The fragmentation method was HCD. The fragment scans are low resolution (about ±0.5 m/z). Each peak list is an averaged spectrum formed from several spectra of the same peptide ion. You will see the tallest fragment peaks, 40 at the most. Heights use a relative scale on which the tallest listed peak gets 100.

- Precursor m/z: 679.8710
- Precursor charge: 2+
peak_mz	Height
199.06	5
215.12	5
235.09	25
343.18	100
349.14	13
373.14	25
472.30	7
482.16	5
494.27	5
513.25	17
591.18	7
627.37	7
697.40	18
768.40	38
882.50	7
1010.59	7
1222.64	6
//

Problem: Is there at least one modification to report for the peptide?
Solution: Yes, namely oxidation on M1.

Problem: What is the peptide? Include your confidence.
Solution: M[+15.9949]SNELAALGIPVK
Est. probability: 99%
Competing matches: none in contention

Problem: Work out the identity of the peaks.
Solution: y3 = 343.18, y5 = 513.25, y7 = 697.40, y8 = 768.40, y10 = 1010.59, b2 = 235.09, b3 = 349.14, b5 = 591.18

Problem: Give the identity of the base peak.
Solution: The identity of the m/z 343.18 peak is y3: the last 3 residues (PVK), charge 1+.